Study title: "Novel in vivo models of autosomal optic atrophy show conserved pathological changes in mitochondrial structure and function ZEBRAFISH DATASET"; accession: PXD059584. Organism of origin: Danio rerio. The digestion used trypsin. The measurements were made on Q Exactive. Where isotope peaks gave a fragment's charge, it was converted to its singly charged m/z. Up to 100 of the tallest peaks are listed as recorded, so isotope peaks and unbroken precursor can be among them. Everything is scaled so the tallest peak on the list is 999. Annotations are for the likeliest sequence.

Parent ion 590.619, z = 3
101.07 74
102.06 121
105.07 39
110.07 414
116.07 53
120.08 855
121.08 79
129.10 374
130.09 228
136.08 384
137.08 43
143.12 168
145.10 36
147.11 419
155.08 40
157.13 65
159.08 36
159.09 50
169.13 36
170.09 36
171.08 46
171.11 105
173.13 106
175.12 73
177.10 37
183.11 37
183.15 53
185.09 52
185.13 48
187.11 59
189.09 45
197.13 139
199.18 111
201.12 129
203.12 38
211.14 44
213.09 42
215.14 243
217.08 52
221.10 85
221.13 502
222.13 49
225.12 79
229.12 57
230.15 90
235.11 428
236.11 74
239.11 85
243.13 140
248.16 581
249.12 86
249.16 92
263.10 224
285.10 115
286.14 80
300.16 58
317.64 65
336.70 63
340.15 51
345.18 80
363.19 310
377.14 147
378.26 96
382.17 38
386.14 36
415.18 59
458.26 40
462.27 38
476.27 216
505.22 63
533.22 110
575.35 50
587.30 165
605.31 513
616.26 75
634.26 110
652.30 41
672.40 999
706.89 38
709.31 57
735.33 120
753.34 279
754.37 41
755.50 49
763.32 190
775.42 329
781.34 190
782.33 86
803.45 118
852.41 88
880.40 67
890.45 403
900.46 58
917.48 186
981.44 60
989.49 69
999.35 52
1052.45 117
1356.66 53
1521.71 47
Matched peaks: 102.06 is imm. E, 110.07 is imm. H, 116.07 is y2-NH3++, 120.08 is imm. F, 121.08 is imm. F isotope, 129.10 is y1-H2O+, 130.09 is y1-NH3+, 143.12 is internal-GL-CO, 147.11 is y1+, 171.11 is internal-GL, 189.09 is internal-DT-CO, 201.12 is internal-ID-CO, 215.14 is internal-LE-CO, 217.08 is internal-DT, 221.10 is internal-HT-H2O, 221.13 is a2+, 222.13 is a2+ isotope, 225.12 is internal-LE-H2O, 229.12 is internal-ID, 230.15 is y2-H2O+, 239.11 is internal-HT, 243.13 is internal-LE, 248.16 is y2+, 249.12 is b2+, 249.16 is y2+ isotope, 285.10 is internal-M[+15.9949]H, 286.14 is internal-DGL, 300.16 is internal-GLE, 317.64 is b5++, 345.18 is y3-H2O+, 363.19 is y3+, 382.17 is b6-H2O++, 458.26 is y4-H2O+, 476.27 is y4+, 505.22 is a4+, 533.22 is b4+, 587.30 is y5-H2O+, 605.31 is y5+, 616.26 is b5-H2O+, 634.26 is b5+, 753.34 is a6+, 763.32 is b6-H2O+, 775.42 is y7+, 781.34 is b6+, 852.41 is a7+, 880.40 is b7+, 890.45 is y8+, 1052.45 is b9+, 1521.71 is y13+
Putative IDs:
1. TFM[+15.9949]HTFVDGLEIDTK (confidence 0.99)
Molecular formula: C79H120N18O26S; Calculated mass: 1768.8342 Da; Share of listed intensity explained: 64%; Bonds covered: 12 of 14; Source protein: Collagen alpha-6(VI) chain (col6a4a, A0AB32TBZ3); Protein positions: 56-70; Taxon: Danio rerio; Measured neutral mass: 1768.835 Da